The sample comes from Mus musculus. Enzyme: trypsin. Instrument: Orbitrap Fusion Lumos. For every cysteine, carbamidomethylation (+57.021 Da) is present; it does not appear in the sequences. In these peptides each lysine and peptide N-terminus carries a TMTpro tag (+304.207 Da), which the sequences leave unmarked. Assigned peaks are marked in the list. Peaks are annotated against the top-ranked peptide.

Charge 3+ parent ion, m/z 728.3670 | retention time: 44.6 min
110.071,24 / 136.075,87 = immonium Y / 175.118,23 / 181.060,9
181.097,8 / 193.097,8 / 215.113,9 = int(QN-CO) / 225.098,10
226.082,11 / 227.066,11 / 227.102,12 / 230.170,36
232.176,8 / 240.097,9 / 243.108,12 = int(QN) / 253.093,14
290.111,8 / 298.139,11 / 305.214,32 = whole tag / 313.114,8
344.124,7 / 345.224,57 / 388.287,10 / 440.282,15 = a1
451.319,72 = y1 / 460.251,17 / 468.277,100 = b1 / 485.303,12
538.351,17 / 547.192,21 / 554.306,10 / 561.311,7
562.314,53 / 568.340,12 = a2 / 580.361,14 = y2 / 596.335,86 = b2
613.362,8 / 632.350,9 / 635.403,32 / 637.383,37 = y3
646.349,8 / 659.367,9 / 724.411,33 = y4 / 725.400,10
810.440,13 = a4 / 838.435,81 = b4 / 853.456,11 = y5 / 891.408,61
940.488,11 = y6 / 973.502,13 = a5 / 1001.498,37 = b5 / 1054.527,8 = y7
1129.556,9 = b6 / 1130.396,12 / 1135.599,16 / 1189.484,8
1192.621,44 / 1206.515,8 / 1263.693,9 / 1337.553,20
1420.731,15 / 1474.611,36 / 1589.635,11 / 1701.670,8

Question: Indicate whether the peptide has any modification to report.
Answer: No, nothing to report.

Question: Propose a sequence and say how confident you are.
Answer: YQQNYQNSESGEK
Posterior probability: 99%
Could also be: none found

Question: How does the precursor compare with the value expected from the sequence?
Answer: The calculated m/z equals 728.3669; accordingly, the error equals +0.2 ppm.

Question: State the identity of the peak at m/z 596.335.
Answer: What appears at m/z 596.335 is b2, namely the first 2 residues (YQ), charge 1+.

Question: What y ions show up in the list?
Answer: y1, y2, y3, y4, y5, y6 and y7.